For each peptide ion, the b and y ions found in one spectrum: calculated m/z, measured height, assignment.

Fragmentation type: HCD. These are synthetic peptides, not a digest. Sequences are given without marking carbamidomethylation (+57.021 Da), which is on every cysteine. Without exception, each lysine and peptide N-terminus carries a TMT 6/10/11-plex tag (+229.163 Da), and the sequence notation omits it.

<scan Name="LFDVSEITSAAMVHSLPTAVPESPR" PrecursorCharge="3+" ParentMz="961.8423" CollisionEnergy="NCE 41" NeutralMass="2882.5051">
<productMz>175.12 272.17 343.25 359.20 490.32 585.30 605.35 684.37 704.42 755.40 791.45 856.45 865.95 909.47 920.49 953.51 1033.58 1066.59 1134.62 1153.62 1221.66 1290.68 1292.69 1363.73 1389.75 1494.77 1520.79 1593.84 1749.90</productMz>
<abundance>13 11 19 21 8 32 52 7 29 6 24 7 2 5 100 87 29 19 12 37 8 23 9 16 6 8 4 4 1</abundance>
<assignment>"y1" "y2" "b1" "y3" "b2" "y5" "b3" "y6" "b4" "y7" "b5" "y8" "b14(2+)" "b15(2+)" "b6" "y9" "b7" "y10" "b8" "y11" "b9" "y12" "b10" "b11" "y13" "b12" "y14" "b13" "y17"</assignment>
</scan>

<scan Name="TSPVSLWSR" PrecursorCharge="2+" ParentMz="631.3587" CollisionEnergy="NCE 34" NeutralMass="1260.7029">
<productMz>175.12 262.15 331.22 418.25 448.23 561.31 614.37 648.35 701.40 747.41 814.49 844.47 931.50 1000.57</productMz>
<abundance>100 17 68 61 10 7 40 14 65 5 70 46 42 12</abundance>
<assignment>"y1" "y2" "b1" "b2" "y3" "y4" "b4" "y5" "b5" "y6" "b6" "y7" "y8" "b7"</assignment>
</scan>

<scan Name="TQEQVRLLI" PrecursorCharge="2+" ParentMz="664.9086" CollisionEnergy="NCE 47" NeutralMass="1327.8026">
<productMz>132.10 245.19 331.22 459.28 486.28 514.37 542.82 588.32 599.36 613.44 716.38 741.50 815.45 870.54 998.60</productMz>
<abundance>8 14 49 72 31 12 2 100 2 9 92 14 22 5 7</abundance>
<assignment>"y1" "y2" "b1" "b2" "b6(2+)" "y4" "b7(2+)" "b3" "b8(2+)" "y5" "b4" "y6" "b5" "y7" "y8"</assignment>
</scan>

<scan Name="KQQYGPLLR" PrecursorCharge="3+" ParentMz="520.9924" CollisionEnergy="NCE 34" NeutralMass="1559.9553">
<productMz>175.12 249.67 288.20 294.22 358.25 422.28 498.34 503.81 532.32 555.36 580.85 587.43 637.39 693.93 718.42 846.48 974.54 1063.63</productMz>
<abundance>85 1 3 21 20 40 6 28 87 20 16 3 100 39 15 5 7 1</abundance>
<assignment>"y1" "y4(2+)" "y2" "b1(2+)" "b2(2+)" "b3(2+)" "y4" "b4(2+)" "b5(2+)" "y5" "b6(2+)" "b1" "b7(2+)" "b8(2+)" "y6" "y7" "y8" "b5"</assignment>
</scan>

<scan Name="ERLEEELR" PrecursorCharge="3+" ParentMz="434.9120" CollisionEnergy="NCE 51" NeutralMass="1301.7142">
<productMz>175.12 258.16 288.20 314.70 359.21 379.22 417.25 443.75 515.31 546.29 675.33 788.41</productMz>
<abundance>100 24 51 3 33 13 9 3 2 8 7 5</abundance>
<assignment>"y1" "b2(2+)" "y2" "b3(2+)" "b1" "b4(2+)" "y3" "b5(2+)" "b2" "y4" "y5" "y6"</assignment>
</scan>

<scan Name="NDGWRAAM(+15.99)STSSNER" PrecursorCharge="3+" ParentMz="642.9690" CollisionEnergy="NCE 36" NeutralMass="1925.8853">
<productMz>175.12 344.21 429.72 459.24 500.76 505.24 516.26 592.27 693.32 702.34 734.83 755.35 780.35 812.37 876.89</productMz>
<abundance>75 8 42 100 8 8 25 33 33 17 33 8 50 8 17</abundance>
<assignment>"y1" "b1" "b5(2+)" "b2" "b7(2+)" "y4" "b3" "y5" "y6" "b4" "y13(2+)" "b12(2+)" "y7" "b13(2+)" "b14(2+)"</assignment>
</scan>

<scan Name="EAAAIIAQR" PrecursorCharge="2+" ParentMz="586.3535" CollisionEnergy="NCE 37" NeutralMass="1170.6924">
<productMz>175.12 303.18 359.21 374.21 430.25 487.30 501.29 572.32 600.38 671.42 685.41 742.46 798.49 813.49 869.53</productMz>
<abundance>37 4 24 7 16 6 27 99 6 10 100 15 32 40 16</abundance>
<assignment>"y1" "y2" "b1" "y3" "b2" "y4" "b3" "b4" "y5" "y6" "b5" "y7" "b6" "y8" "b7"</assignment>
</scan>